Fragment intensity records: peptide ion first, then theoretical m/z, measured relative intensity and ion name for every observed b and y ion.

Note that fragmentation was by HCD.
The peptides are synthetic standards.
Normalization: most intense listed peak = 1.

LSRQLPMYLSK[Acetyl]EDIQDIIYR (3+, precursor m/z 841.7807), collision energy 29
175.119[0.250] [y1+] 201.123[0.060] [b2+] 338.182[0.540] [y2+] 348.214[0.080] [b6++] 357.224[0.050] [b3+] 404.222[0.010] [y6++]
413.734[0.050] [b7++] 451.266[0.500] [y3+] 485.283[0.130] [b4+] 495.265[0.420] [b8++] 551.807[0.140] [b9++] 564.350[0.390] [y4+]
595.324[0.040] [b10++] 598.367[0.740] [b5+] 667.851[0.090] [y10++] 679.377[0.520] [y5+] 680.376[0.190] [b11++] 695.420[0.040] [b6+]
711.367[0.040] [y11++] 744.898[0.050] [b12++] 767.909[0.010] [y12++] 802.411[0.140] [b13++] 807.436[0.820] [y6+] 826.460[0.490] [b7+]
849.441[0.020] [y13++] 858.953[0.040] [b14++] 920.520[0.430] [y7+] 963.487[0.070] [y15++] 980.496[0.040] [b16++] 989.524[0.790] [b8+]
1035.547[0.920] [y8+] 1102.608[0.620] [b9+] 1164.589[1.000] [y9+] 1189.640[0.350] [b10+] 1334.695[0.250] [y10+] 1359.745[0.080] [b11+]
1421.727[0.460] [y11+] 1488.788[0.020] [b12+] 1534.811[0.070] [y12+] 1603.815[0.060] [b13+] 1697.875[0.020] [y13+] 1716.899[0.010] [b14+]

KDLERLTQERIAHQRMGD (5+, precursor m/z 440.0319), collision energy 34
134.045[0.480] [y1+] 191.066[0.120] [y2+] 244.129[0.060] [b2+] 322.107[0.060] [y3+] 361.854[0.050] [y9+++] 372.166[0.180] [y6++]
407.685[0.050] [y7++] 447.554[0.040] [y11+++] 478.208[0.430] [y4+] 481.237[0.040] [y12+++] 486.256[0.050] [b4+] 530.962[0.060] [b13+++]
557.299[0.060] [b9++] 570.965[0.110] [y14+++] 573.648[0.060] [b14+++] 606.266[0.920] [y5+] 606.799[0.150] [y10++] 613.980[1.000] [y15+++]
651.674[0.230] [y16+++] 670.828[0.150] [y11++] 721.352[0.130] [y12++] 743.325[0.110] [y6+] 777.894[0.050] [y13++] 795.939[0.050] [b13++]

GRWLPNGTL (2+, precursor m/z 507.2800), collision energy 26
132.102[0.300] [y1+] 214.130[0.040] [b2+] 233.150[0.160] [y2+] 290.171[0.030] [y3+] 305.677[0.040] [b5++] 362.698[0.030] [b6++]
391.209[0.090] [b7++] 400.209[0.040] [b3+] 441.733[0.230] [b8++] 501.267[0.430] [y5+] 513.293[1.000] [b4+] 610.346[0.030] [b5+]
724.389[0.280] [b6+] 781.410[0.350] [b7+] 882.458[0.330] [b8+]

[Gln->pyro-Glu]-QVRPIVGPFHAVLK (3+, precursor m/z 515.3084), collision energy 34
147.113[0.370] [y1+] 211.108[0.020] [b2+] 260.197[0.170] [y2+] 284.184[0.140] [y5++] 289.176[0.030] [b5++] 338.711[0.030] [b6++]
357.719[0.020] [y6++] 359.265[0.080] [y3+] 367.209[0.300] [b3+] 406.245[0.310] [y7++] 415.748[0.020] [b8++] 430.302[0.220] [y4+]
434.756[0.310] [y8++] 464.262[0.060] [b4+] 484.290[0.040] [y9++] 557.811[0.650] [b10++] 567.361[0.310] [y5+] 577.346[1.000] [b5+]
589.358[0.010] [y11++] 593.330[0.650] [b11++] 642.864[0.240] [b12++] 676.414[0.270] [b6+] 699.406[0.040] [b13++] 714.430[0.180] [y6+]
733.436[0.660] [b7+] 811.482[0.140] [y7+] 868.504[0.210] [y8+] 967.572[0.030] [y9+] 977.557[0.250] [b9+]

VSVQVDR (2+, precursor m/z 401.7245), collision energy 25
175.119[0.130] [y1+] 187.108[0.390] [b2+] 259.140[0.050] [y4++] 286.176[0.010] [b3+] 290.146[0.080] [y2+] 308.674[0.260] [y5++]
352.190[0.030] [y6++] 389.214[0.420] [y3+] 414.235[0.030] [b4+] 517.273[0.900] [y4+] 616.341[0.800] [y5+] 703.373[1.000] [y6+]